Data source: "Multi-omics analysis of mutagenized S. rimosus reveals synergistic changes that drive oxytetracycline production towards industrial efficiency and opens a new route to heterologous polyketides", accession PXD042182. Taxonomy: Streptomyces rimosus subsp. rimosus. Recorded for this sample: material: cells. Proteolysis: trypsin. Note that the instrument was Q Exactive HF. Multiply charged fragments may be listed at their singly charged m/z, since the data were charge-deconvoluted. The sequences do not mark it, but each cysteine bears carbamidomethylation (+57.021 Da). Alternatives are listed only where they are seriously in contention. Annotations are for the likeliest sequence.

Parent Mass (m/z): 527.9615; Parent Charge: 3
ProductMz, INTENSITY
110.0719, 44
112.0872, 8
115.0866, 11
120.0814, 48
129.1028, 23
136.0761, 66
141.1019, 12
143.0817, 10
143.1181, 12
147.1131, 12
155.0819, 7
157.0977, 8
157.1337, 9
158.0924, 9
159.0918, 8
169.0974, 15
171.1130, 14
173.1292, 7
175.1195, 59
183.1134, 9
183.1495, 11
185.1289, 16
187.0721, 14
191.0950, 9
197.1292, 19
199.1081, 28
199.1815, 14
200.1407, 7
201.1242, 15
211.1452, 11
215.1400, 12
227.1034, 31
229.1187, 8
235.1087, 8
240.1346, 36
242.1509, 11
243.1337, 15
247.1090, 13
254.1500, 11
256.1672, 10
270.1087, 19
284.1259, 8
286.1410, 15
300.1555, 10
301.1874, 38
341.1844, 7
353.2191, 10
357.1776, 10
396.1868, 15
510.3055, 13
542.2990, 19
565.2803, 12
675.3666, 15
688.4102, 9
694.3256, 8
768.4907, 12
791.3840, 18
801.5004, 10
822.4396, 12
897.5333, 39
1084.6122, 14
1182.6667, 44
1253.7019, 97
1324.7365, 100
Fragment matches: 1324.74 = y13, 1253.70 = y12, 175.12 = y1, 1182.67 = y11, 897.53 = y8, 240.13 = b3-18, 542.30 = y10^2, 286.14 = internal VAD, 768.49 = y7, 242.15 = internal AAV, 357.18 = internal AVAD, 256.17 = internal IAA, 300.16 = internal ELG, 158.09 = y1-17, 112.09 = Imm-R-17
Proposed sequence: GSIAAVADELGLGRPR (90%)
Error: -0.5 ppm
Cleavages seen: 7 of 15
Organism: Streptomyces rimosus
Measured neutral mass: 1580.863 Da
Residues the ladder does not order: G1-I3, A7-D8, L10-P15